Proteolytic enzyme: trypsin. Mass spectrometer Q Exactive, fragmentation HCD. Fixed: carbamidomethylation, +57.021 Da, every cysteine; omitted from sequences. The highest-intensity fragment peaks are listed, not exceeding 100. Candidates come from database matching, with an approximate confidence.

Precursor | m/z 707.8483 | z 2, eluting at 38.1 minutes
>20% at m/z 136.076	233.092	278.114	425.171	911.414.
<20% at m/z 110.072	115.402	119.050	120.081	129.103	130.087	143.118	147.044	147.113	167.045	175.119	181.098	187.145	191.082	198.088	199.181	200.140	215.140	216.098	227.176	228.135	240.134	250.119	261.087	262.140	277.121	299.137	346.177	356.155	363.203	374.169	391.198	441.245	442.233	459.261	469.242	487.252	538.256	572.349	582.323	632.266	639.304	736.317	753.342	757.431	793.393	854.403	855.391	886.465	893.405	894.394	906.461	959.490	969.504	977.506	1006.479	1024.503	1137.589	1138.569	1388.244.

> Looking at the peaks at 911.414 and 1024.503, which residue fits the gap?
A difference of 113.089 is observed; it matches leucine or isoleucine (L/I), residue mass 113.084.

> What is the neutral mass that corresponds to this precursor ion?
With 1.00728 as the proton mass, (m/z − 1.00728) × 2 = 1413.682 Da.

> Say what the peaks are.
y1-H2O 129.103, y1-NH3 130.087, immonium Y 136.076, y1 147.113, int(TI-CO) 187.145, int(TN-H2O) 198.088, int(IL-CO) 199.181, int(NI-CO) 200.140, int(TI) 215.140, int(TN) 216.098, int(IL) 227.176, int(NI) 228.135, a2 250.119, b2-NH3 261.087, y2 262.140, int(IM[+31.9898]) 277.121, b2 278.114, a3 363.203, b3-NH3 374.169, b3 391.198, y3 425.171, b4-NH3 487.252, y4 538.256, y5 639.304, y6-NH3 736.317, y6 753.342, y7 854.403, y8-H2O 893.405, y8-NH3 894.394, y8 911.414, y9-H2O 1006.479, y9 1024.503, y10 1137.589

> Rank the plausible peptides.
1. YNILGTNTIM[+31.9898]DK [90%]